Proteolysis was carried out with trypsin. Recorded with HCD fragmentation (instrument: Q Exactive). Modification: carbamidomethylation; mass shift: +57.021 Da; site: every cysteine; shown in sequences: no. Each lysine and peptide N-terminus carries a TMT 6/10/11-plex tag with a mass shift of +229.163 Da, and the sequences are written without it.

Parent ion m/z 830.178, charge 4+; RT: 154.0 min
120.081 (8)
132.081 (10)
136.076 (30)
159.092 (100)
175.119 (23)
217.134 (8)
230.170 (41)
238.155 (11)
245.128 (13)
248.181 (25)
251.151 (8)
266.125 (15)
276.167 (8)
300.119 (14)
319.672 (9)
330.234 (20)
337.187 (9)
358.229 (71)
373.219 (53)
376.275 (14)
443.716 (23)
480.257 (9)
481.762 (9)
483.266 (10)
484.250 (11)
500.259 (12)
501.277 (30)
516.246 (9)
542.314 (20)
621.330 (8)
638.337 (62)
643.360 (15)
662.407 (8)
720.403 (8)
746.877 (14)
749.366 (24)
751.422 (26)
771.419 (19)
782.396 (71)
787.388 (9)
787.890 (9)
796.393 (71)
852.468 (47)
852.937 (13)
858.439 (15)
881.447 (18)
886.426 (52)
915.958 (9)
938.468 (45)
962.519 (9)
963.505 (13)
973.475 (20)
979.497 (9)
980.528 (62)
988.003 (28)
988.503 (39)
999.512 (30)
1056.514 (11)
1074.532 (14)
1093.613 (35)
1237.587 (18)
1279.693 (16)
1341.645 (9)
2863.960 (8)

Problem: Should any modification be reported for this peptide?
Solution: The answer is yes: oxidation on M11.

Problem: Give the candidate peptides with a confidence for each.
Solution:
1. QPSTQSDTYSM[Oxidation]LALGNVWLQTLHQPTR	0.99

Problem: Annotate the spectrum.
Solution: {"175.119": "y1+", "276.167": "y2+", "373.219": "y3+", "501.277": "y4+", "638.337": "y5+", "319.672": "y5++", "751.422": "y6+", "852.468": "y7+", "980.528": "y8+", "1093.613": "y9+", "1279.693": "y10+", "358.229": "b1+", "542.314": "b3+", "643.360": "b4+", "771.419": "b5+", "973.475": "b7+", "1074.532": "b8+", "1237.587": "b9+", "483.266": "y4-H2O+", "484.250": "y4-NH3+", "962.519": "y8-H2O+", "963.505": "y8-NH3+", "481.762": "y8-H2O++", "1056.514": "b8-H2O+", "330.234": "a1+", "251.151": "internal-LH", "266.125": "internal-HQ", "480.257": "internal-QTLH", "136.076": "imm. Y", "159.092": "imm. W", "230.170": "intact tag"}

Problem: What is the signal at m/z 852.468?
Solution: Identity of m/z 852.468: y7+ - the last 7 residues (TLHQPTR), charge 1+.

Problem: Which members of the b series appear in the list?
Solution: b1, b3, b4, b5, b7, b8 and b9.

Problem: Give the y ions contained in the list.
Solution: y1, y2, y3, y4, y5, y6, y7, y8, y9 and y10.

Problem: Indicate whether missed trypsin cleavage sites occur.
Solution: Zero.